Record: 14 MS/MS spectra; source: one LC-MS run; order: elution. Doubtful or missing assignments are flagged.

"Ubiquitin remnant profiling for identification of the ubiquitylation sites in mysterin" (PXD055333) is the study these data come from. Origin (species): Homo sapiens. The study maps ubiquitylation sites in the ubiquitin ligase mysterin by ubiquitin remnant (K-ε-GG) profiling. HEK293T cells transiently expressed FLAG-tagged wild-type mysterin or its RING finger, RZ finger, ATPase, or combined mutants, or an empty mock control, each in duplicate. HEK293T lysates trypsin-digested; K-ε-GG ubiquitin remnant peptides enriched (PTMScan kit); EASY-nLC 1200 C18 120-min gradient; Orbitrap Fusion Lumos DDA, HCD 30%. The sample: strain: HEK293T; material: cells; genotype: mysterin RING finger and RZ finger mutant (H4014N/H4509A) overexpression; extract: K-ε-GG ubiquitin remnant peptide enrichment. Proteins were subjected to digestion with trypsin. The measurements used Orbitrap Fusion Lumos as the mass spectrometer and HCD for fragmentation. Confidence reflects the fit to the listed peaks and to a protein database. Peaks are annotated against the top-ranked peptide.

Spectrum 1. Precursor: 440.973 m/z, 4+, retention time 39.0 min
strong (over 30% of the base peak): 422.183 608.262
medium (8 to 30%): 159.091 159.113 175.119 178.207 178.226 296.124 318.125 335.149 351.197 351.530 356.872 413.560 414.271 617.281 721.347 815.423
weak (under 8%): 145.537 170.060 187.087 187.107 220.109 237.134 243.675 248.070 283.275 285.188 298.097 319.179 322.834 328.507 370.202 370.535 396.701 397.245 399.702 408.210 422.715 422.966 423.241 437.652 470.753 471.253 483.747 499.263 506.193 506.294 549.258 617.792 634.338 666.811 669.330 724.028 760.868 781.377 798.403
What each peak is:
y1: 175.119
y2: 335.149
y3: 422.183
y4: 608.262
y5: 721.347
b4: 414.271
b7: 798.403
b7(2+): 399.702
y2-17: 318.125
y4-17(2+): 296.124
b4-17: 397.245
b7-17: 781.377
SV-28 internal: 159.113
SV internal: 187.107
VH internal: 237.134
C[Carbamidomethyl]S internal: 248.070
HC[Carbamidomethyl] internal: 298.097
W immonium: 159.091
Candidate peptides:
1) KSVVHC[Carbamidomethyl]SK[GG]IWSC[Carbamidomethyl]R, probability 90%
2) K[GG]SVVHC[Carbamidomethyl]SKIWSC[Carbamidomethyl]R, probability 10%
These differ only in where the modification sits.

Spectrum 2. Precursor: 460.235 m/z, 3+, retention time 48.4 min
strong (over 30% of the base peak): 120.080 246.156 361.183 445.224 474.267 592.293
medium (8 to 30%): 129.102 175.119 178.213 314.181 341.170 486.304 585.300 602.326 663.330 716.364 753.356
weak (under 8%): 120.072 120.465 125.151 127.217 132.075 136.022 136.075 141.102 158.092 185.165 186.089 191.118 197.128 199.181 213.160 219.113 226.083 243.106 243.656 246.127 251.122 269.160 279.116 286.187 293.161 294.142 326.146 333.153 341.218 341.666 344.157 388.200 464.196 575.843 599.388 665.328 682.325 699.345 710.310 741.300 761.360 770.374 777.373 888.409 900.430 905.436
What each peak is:
y1: 175.119
y2: 246.156
y3: 361.183
y4: 474.267
y5: 602.326
y6: 716.364
b2: 314.181
b3: 445.224
b4: 592.293
b5: 663.330
b6: 777.373
b7: 905.436
y1-17: 158.092
y3-17: 344.157
y5-17: 585.300
y6-17: 699.345
y7-17: 770.374
b7-17: 888.409
a2: 286.187
AN internal: 186.089
FA-28 internal: 191.118
FA internal: 219.113
MF-28 internal: 251.122
MF internal: 279.116
FAN internal: 333.153
MFAN internal: 464.196
F immonium: 120.080
Candidate peptides:
1) K[GG]AMFANQLDAR, probability 99%

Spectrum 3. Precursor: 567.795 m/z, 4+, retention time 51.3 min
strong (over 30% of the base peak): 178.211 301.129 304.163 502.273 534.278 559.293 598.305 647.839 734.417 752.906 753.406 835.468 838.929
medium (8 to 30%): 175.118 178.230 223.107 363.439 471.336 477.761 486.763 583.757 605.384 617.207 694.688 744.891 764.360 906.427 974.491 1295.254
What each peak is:
y1: 175.118
y2: 304.163
y8(2+): 534.278
y9(2+): 598.305
y10(2+): 647.839
y12(2+): 752.906
y12(3+): 502.273
y14(2+): 838.929
y16(3+): 694.688
b6: 764.360
b8: 974.491
y12(2+)+i: 753.406
Candidate peptides:
1) VSYK[GG]GDPIVQHRPMLEER, probability 90%

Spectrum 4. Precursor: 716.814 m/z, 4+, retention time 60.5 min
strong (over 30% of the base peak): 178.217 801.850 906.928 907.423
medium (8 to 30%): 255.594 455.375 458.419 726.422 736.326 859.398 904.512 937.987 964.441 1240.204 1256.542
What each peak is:
y10: 1256.542
y12(2+): 736.326
y13(2+): 801.850
y15(2+): 906.928
y15(2+)+i: 907.423
Candidate peptides:
1) ETMC[Carbamidomethyl]SSK[GG]NPIMSQC[Carbamidomethyl]FDRSELSDK, probability 60%
2) something else, probability 40%

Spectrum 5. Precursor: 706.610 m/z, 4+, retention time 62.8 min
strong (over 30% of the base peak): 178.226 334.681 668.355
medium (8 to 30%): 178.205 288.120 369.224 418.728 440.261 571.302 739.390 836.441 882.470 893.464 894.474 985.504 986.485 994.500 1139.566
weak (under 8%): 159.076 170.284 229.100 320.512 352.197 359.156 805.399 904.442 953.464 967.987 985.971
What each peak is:
y3: 369.224
y4: 440.261
y5: 571.302
y6: 668.355
y6(2+): 334.681
y7: 739.390
y8: 836.441
y8(2+): 418.728
y9: 893.464
y10: 994.500
b2: 159.076
b3: 288.120
b4: 359.156
y3-17: 352.197
b19-17(2+): 985.971
PM internal: 229.100
Candidate peptides:
1) SAEAFGK[GG]IVAERPGTNSTGPAPMAPPR, probability 90%

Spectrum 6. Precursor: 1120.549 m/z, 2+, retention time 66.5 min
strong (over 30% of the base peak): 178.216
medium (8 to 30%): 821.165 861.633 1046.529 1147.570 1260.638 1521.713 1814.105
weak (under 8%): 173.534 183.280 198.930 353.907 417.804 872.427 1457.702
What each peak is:
y10: 1046.529
y11: 1147.570
y12: 1260.638
y14: 1521.713
Candidate peptides:
1) EVFTK[GG]NM[Oxidation]LTSSGASFTYVK, probability 60%
2) something else, probability 40%

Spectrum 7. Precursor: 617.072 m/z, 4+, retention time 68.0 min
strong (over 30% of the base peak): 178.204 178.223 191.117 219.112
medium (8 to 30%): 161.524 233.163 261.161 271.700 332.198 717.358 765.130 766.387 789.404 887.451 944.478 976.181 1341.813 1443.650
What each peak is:
y7: 789.404
y14(2+): 766.387
y15(2+): 887.451
y16(2+): 944.478
b2: 219.112
b3: 332.198
a2: 191.117
Candidate peptides:
1) AFLFVNK[GG]GLNTDELGQKEEAK, probability 90%

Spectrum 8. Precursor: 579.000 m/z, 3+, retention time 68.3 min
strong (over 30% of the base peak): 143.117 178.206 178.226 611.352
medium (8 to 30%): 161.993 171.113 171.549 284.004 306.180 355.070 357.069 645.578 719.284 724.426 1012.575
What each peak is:
y5: 611.352
y5(2+): 306.180
y6: 724.426
b2: 171.113
a2: 143.117
Candidate peptides:
1) AVSAVK[GG]NINLPEIPR, probability 60%
2) something else, probability 40%

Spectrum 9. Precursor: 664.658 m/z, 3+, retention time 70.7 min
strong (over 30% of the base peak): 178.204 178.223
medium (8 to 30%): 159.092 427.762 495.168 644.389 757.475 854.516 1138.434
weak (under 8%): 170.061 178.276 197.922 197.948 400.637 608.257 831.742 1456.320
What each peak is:
y4: 644.389
y5: 757.475
y6: 854.516
y6(2+): 427.762
b4: 495.168
b5: 608.257
b10: 1138.434
Candidate peptides:
1) [Gln->pyro-Glu]-QHMDITGEENPLNK[GG]LR, probability 90%

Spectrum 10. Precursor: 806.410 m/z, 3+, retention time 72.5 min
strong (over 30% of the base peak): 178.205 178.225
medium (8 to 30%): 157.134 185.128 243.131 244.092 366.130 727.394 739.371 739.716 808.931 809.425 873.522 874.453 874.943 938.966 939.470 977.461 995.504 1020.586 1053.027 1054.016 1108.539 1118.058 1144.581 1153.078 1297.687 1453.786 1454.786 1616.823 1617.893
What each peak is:
y6: 873.522
y7: 1020.586
y9: 1297.687
y11: 1453.786
y11(2+): 727.394
y12: 1616.823
y12(2+): 808.931
y13(2+): 874.453
y14(2+): 938.966
y15(2+): 995.504
y16(2+): 1053.027
b2: 185.128
y17-17(2+): 1108.539
a2: 157.134
y12(2+)+i: 809.425
y14(2+)+i: 939.470
y11+i: 1454.786
Candidate peptides:
1) IAQDLEMYGVNYFEIKNK[GG]K, probability 50%
2) IAQDLEMYGVNYFEIK[GG]NKK, probability 45%
These differ only in where the modification sits.

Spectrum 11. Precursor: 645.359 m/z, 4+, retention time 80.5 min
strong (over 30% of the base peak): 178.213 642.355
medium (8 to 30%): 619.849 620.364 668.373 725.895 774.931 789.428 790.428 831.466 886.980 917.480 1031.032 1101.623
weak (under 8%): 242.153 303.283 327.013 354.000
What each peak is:
y8: 1101.623
y9(2+): 619.849
y10(2+): 668.373
y12(2+): 774.931
y13(2+): 831.466
b6: 642.355
b7: 789.428
b8: 917.480
y14-17(2+): 886.980
Candidate peptides:
1) RVLSGEFQIVNPHLLK[GG]DLTER, probability 90%

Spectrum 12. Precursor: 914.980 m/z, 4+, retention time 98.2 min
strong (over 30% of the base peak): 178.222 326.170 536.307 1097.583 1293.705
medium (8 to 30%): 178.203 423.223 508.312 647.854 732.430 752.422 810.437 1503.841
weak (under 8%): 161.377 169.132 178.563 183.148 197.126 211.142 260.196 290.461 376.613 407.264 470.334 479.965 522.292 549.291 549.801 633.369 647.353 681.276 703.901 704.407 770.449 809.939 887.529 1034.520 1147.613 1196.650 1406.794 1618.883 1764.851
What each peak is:
b12: 1293.705
b13: 1406.794
b14: 1503.841
b6-18: 633.369
b7-18: 704.407
PLIPS internal: 508.312
Candidate peptides:
1) VNIIPNALM[Oxidation]TPLIPSSMIKSEDVTPM[Oxidation]EVTAEKR, probability 30%
2) VNIIPNALM[Oxidation]TPLIPSSM[Oxidation]IKSEDVTPMEVTAEKR, probability 10%
3) VNIIPNALMTPLIPSSM[Oxidation]IKSEDVTPM[Oxidation]EVTAEKR, probability 5%
4) something else, probability 55%
These differ only in where the modification sits.

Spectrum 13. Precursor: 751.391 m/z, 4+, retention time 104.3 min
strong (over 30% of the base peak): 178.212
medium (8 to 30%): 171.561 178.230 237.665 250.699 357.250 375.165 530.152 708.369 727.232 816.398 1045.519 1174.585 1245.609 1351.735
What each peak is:
y3: 357.250
y8: 1045.519
y9: 1174.585
y10: 1245.609
y12(2+): 708.369
b7-18: 816.398
Candidate peptides:
1) DLQQYVSVVVLDEVGLAEDSPK[GG]M[Oxidation]PLK, probability 60%
2) something else, probability 40%

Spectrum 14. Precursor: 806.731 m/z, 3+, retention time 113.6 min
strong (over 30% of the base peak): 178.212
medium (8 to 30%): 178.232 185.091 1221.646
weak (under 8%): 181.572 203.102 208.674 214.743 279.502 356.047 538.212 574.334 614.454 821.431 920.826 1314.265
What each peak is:
y7: 821.431
y10: 1221.646
b2: 203.102
b2-18: 185.091
Candidate peptides:
1) TTEMETIYDLGTK[GG]MIESLTK, probability 55%
2) something else, probability 45%